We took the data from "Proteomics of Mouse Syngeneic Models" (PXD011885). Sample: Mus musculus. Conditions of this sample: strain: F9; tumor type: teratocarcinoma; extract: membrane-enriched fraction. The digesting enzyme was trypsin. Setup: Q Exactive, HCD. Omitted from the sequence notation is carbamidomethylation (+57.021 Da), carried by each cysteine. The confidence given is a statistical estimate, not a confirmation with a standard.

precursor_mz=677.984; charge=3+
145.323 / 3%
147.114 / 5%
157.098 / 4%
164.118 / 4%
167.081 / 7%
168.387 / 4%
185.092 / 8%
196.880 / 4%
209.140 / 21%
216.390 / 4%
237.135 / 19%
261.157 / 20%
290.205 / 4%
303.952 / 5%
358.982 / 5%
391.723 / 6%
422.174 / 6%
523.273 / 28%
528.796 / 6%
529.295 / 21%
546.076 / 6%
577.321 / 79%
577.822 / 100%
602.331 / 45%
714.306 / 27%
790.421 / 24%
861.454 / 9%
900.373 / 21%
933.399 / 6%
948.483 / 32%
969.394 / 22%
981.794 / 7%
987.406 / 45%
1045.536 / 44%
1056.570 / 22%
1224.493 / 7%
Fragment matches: y1+ at 147.114 | int SP-CO at 157.098 | int SP-H2O at 167.081 | int SP at 185.092 | a2+ at 209.140 | b2+ at 237.135 | y2+ at 261.157 | b8++ at 422.174 | y10++ at 523.273 | y5+ at 602.331 | b7+ at 714.306 | y7+ at 790.421 | y8+ at 861.454 | b9+ at 900.373 | y9+ at 948.483 | b10-H2O+ at 969.394 | b10+ at 987.406 | y10+ at 1045.536
Ranking:
1. HVSTSSDEGSPSASTPMINK, near certain
PTMs: none | Formula: C82H134N24O34S | Calculated mass: 2030.9215 Da | Matched intensity: 57% | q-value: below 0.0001 | Source protein: Volume-regulated anion channel subunit LRRC8D (Lrrc8d, Q8BGR2) | Species: Mus musculus | Neutral mass: 2030.930 Da